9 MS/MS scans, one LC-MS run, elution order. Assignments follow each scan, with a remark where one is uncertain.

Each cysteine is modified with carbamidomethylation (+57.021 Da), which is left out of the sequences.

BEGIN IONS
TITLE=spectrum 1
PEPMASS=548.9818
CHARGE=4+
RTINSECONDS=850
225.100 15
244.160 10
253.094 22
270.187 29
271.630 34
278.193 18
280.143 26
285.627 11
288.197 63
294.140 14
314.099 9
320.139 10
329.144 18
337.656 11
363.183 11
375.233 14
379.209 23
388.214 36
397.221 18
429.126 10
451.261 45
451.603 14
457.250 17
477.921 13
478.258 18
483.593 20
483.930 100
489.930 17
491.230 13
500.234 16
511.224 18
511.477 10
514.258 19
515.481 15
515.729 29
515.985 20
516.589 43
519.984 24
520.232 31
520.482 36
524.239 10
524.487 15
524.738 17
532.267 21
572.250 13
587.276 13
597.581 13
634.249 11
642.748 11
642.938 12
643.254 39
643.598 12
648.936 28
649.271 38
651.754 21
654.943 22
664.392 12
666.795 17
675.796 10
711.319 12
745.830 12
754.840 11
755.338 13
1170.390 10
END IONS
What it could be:
* K(+4)DDSHSAEDS(ph)EDEK(+4)EDHK(+4) [90%]
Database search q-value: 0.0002 | Source protein: Nuclear ubiquitous casein and cyclin-dependent kinase substrate 1 (NUCKS1, Q9H1E3) | Residues the ladder does not order: K1-D3, S4-H5, A7-D12, E15-D16, H17-K18
Fragment assignments:
y2 288.197
y4 532.267
y5 664.392
y6^2 397.221
b3 363.183
b5 587.276
b5^2 294.140
b6^2 337.656
y2-18 270.187
y4-18 514.258
y6-18^2 388.214
y11-98^2 675.796
y12-98^2 711.319
y13-98^2 754.840
b5-17^2 285.627
b6-17^2 329.144
b12-98^2 651.754
precursor-98^4 524.487
precursor-98^4 13C 524.738
y13-98^2 13C 755.338

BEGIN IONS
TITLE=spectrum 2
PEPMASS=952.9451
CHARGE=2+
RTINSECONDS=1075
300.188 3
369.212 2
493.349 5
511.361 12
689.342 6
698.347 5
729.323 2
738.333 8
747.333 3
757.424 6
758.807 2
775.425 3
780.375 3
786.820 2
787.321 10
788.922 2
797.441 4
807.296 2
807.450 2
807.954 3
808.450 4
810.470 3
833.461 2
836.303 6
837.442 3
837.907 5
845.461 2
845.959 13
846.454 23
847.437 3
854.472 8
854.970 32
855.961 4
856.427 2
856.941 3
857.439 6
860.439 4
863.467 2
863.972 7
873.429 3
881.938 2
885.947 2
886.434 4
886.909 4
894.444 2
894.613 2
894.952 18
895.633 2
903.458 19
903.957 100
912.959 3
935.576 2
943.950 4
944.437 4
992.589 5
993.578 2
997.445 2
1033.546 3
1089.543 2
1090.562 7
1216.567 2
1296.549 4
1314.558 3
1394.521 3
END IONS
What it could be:
* DR(+6)S(ph)PHR(+6)SS(ph)PSDTR(+6)PK(+4) [55%]
* DR(+6)S(ph)PHR(+6)S(ph)SPSDTR(+6)PK(+4) [10%]
* DR(+6)SPHR(+6)S(ph)S(ph)PSDTR(+6)PK(+4) [10%]
Fragment assignments (best match):
y4 511.361
y7 810.470
b11 1394.521
y4-18 493.349
y14-98^2 846.454
y14-18^2 886.434
y14-17^2 886.909
b8-98 997.445
b11-98 1296.549
b13-98^2 780.375
precursor-98^2 903.957
precursor-18^2 943.950
precursor-17^2 944.437
HR(+6) internal 300.188

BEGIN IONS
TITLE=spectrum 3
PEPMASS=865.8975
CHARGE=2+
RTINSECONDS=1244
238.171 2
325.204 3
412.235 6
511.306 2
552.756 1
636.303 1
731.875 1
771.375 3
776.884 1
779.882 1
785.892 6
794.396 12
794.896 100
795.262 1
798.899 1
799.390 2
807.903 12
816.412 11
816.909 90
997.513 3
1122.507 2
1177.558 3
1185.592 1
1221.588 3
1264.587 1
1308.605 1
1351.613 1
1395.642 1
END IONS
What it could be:
* TS(ph)R(+6)DTSPSSGSAVSSSK(+4) [50%]
* T(ph)SR(+6)DTSPSSGSAVSSSK(+4) [35%]
Source protein: Periphilin-1 (PPHLN1, Q8NEY8)
Fragment assignments (best match):
y2 238.171
y3 325.204
y4 412.235
y5 511.306
y11 997.513
y13 1185.592
y15^2 731.875
b6-98 636.303
b12-98 1122.507
b13-98 1221.588
b14-98 1308.605
b15-98 1395.642
precursor-98^2 816.909

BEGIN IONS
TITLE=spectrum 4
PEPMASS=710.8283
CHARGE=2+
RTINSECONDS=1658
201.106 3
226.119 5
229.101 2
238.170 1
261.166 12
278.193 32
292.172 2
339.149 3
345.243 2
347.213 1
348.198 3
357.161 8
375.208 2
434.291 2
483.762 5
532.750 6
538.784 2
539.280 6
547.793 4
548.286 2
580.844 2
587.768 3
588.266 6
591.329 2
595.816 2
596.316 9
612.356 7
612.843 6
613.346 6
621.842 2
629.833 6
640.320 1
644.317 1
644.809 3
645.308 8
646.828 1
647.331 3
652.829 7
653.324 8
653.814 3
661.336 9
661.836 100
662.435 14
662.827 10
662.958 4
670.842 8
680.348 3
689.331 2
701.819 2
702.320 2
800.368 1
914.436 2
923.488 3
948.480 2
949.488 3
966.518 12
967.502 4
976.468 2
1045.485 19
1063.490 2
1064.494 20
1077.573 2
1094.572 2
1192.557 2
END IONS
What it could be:
* MPQPSSGR(+6)ES(ph)PR(+6) [95%]
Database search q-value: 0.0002 | Source protein: NADH dehydrogenase [ubiquinone] flavoprotein 3, mitochondrial (NDUFV3, P56181) | Residues the ladder does not order: P4-E9, P11-R12
Fragment assignments:
y2 278.193
y9 1064.494
y9^2 532.750
y10 1192.557
y11^2 645.308
b2 229.101
b3 357.161
b9 976.468
y2-17 261.166
y3-98 347.213
y9-98 966.518
y9-98^2 483.762
y10-98 1094.572
y10-98^2 547.793
y10-18^2 587.768
y10-17^2 588.266
y11-98^2 596.316
b3-18 339.149
b10-98 1045.485
a2 201.106
precursor-98^2 661.836
precursor-18^2 701.819
precursor-17^2 702.320
PQ internal 226.119
R(+6)E internal 292.172

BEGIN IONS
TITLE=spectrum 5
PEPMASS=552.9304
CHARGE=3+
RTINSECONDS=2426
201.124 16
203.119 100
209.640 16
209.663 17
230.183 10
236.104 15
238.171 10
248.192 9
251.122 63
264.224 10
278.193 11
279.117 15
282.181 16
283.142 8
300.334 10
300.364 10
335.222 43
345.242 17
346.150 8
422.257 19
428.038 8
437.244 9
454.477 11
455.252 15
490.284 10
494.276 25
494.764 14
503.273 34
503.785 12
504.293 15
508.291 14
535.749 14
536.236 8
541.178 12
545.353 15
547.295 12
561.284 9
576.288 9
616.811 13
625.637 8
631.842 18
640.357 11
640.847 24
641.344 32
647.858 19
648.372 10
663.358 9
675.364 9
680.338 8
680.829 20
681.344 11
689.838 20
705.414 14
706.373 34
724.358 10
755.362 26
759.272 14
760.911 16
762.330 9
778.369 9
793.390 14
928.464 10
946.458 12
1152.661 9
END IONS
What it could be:
* FMEQSR(+6)S(ph)PSVSPSK(+4) [80%]
* FMEQS(ph)R(+6)SPSVSPSK(+4) [20%]
Source protein: Syndetin (VPS50, Q96JG6)
Fragment assignments (best match):
y2 238.171
y3 335.222
y4 422.257
y7 705.414
y10^2 561.284
y12^2 689.838
y13^2 755.362
b2 279.117
y4-17^2 203.119
y5-17 504.293
y11-17^2 616.811
y12-98^2 640.847
y12-18^2 680.829
y13-98^2 706.373
a2 251.122
y12-98^2 13C 641.344

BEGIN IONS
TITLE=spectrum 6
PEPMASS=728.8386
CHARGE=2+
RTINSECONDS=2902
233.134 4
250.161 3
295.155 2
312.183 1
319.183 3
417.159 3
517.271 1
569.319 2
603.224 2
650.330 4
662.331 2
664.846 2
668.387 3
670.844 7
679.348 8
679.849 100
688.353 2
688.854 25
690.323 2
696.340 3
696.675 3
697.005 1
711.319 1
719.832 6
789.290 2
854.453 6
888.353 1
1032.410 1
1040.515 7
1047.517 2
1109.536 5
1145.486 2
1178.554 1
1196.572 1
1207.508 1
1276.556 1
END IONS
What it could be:
* SR(+6)S(ph)GEGEVSGLMR(+6) [99%]
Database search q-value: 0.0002 | Source protein: Transcription intermediary factor 1-beta (TRIM28, Q13263) | Residues the ladder does not order: S1-R2, G4-E5, G6-E7, S9-G10, M12-R13
Fragment assignments:
y2 312.183
y5 569.319
y6 668.387
y8 854.453
y10 1040.515
y11 1207.508
b2 250.161
b3 417.159
b5 603.224
b7 789.290
b8 888.353
b10 1032.410
b11 1145.486
y2-17 295.155
y11-98 1109.536
b2-17 233.134
b3-98 319.183
b11-98 1047.517
b12-98 1178.554
precursor-98^2 679.849
precursor-18^2 719.832

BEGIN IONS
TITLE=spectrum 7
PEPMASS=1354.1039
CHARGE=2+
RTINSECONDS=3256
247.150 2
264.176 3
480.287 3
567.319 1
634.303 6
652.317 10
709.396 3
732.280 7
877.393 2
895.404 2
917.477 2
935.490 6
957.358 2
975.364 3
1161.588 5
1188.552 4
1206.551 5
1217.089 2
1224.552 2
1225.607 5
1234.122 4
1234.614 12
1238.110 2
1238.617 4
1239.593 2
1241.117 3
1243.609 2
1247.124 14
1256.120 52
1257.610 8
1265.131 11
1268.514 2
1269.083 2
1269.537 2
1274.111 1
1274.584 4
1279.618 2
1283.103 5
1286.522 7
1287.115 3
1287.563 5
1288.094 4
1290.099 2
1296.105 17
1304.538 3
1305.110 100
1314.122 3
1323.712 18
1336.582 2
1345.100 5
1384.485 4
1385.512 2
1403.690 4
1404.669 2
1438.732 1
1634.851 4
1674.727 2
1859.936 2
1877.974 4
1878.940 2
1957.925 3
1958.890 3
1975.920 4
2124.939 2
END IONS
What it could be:
* TR(+6)S(ph)WDSSS(ph)PVDR(+6)PEPEAASPTTR(+6) [60%]
* TR(+6)S(ph)WDS(ph)SSPVDR(+6)PEPEAASPTTR(+6) [15%]
* TR(+6)S(ph)WDSS(ph)SPVDR(+6)PEPEAASPTTR(+6) [10%]
Source protein: Zinc finger C3HC-type protein 1 (ZC3HC1, Q86WB0)
Fragment assignments (best match):
y4 480.287
y5 567.319
y7 709.396
y9 935.490
y11 1161.588
y12 1323.712
y13 1438.732
y15 1634.851
y18 1975.920
b2 264.176
b5 732.280
b11 1384.485
y9-18 917.477
y18-18 1957.925
y18-17 1958.890
b2-17 247.150
b5-98 634.303
b8-98 975.364
b11-98 1286.522
b14-98 1674.727
precursor-98^2 1305.110
precursor-18^2 1345.100

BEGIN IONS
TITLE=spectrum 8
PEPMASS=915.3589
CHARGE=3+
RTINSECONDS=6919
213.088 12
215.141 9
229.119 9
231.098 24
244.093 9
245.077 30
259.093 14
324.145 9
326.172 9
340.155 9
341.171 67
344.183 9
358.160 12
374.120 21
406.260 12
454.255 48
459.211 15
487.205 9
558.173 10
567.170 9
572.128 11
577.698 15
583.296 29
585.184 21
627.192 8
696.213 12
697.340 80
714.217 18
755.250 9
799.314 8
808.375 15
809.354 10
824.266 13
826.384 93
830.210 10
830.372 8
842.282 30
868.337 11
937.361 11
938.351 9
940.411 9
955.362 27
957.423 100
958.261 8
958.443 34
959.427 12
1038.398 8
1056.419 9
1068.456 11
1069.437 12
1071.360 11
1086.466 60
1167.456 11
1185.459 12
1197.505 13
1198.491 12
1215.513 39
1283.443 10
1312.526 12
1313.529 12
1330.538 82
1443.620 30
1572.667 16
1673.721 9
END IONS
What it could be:
* SS(ph)SDDEEQLTELDEEMENEICR(+6) [50%]
* SSS(ph)DDEEQLTELDEEMENEICR(+6) [40%]
* S(ph)SSDDEEQLTELDEEMENEICR(+6) [10%]
Source protein: Protein SAAL1 (SAAL1, Q96ER3)
Fragment assignments (best match):
y2 341.171
y3 454.255
y4 583.296
y5 697.340
y6 826.384
y7 957.423
y8 1086.466
y9 1215.513
y10 1330.538
y11 1443.620
y12 1572.667
y13 1673.721
b5 572.128
b7 830.210
b8 958.261
b9 1071.360
y2-17 324.145
y6-18 808.375
y6-17 809.354
y8-18 1068.456
y8-17 1069.437
y9-18 1197.505
y9-17 1198.491
y10-18 1312.526
b3-98 244.093
b11-18 1283.443
TE-18 internal 213.088
LT internal 215.141
LD internal 229.119
TE internal 231.098
DE internal 245.077
EE internal 259.093
LTE-18 internal 326.172
LTE internal 344.183
ELD internal 358.160
DEE internal 374.120
TELD internal 459.211
ELDE internal 487.205
y10-18 13C 1313.529

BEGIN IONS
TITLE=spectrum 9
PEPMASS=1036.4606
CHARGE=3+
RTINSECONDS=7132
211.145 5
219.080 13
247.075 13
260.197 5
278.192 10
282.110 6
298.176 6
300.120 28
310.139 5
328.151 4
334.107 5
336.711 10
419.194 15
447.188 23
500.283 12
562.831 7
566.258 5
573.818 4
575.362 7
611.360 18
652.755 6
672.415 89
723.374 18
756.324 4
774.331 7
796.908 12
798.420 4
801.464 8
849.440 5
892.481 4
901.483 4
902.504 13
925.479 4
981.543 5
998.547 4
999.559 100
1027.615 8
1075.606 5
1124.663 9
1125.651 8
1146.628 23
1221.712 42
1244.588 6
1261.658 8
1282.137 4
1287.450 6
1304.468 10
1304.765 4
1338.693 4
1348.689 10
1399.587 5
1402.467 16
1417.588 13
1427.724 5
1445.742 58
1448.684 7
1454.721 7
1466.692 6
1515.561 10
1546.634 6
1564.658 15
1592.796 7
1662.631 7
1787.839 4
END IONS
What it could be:
* K(+4)TS(ph)FDQDS(ph)DVDIFPSDFPTEPPSLPR(+6) [45%]
* K(+4)T(ph)S(ph)FDQDSDVDIFPSDFPTEPPSLPR(+6) [30%]
* K(+4)T(ph)SFDQDS(ph)DVDIFPSDFPTEPPSLPR(+6) [25%]
Source protein: DNA topoisomerase 2-beta (TOP2B, Q02880)
Fragment assignments (best match):
y2 278.192
y5 575.362
y6 672.415
y6^2 336.711
y7 801.464
y8 902.504
y9 999.559
y9^2 500.283
y10 1146.628
y10^2 573.818
y11 1261.658
y12 1348.689
y13 1445.742
y13^2 723.374
y14 1592.796
y14^2 796.908
b10 1287.450
b11 1402.467
b12 1515.561
b13 1662.631
y9-18 981.543
y13-18 1427.724
b11-98^2 652.755
b12-98 1417.588
b13-98 1564.658
LP internal 211.145
PSD-18 internal 282.110
PSL internal 298.176
PSD internal 300.120
PTE-18 internal 310.139
PTE internal 328.151
FPSD internal 447.188

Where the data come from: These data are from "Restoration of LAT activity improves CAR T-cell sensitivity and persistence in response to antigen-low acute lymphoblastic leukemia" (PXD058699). The sample was obtained from Homo sapiens. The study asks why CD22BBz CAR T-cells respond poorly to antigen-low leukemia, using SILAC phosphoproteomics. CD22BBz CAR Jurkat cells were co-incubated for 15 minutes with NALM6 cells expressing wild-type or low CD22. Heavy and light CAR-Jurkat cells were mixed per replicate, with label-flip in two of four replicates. SDS/TCEP lysis, SP3 digestion with Lys-C/trypsin, TiO2 then Fe-NTA phosphopeptide enrichment, high-pH C18 fractionation into 12 concatenated fractions; SILAC (light/medium/heavy) analysed on Q Exactive HF-X. Experimental condition: strain: Jurkat (CD22BBz CAR clone) co-incubated with NALM6; material: cells; time: 15 min co-incubation; extract: phosphopeptides (TiO2 and Fe-NTA enrichment); fraction: high pH fraction 11. Protease: trypsin. Note that the data were acquired on Q Exactive HF-X with HCD fragmentation.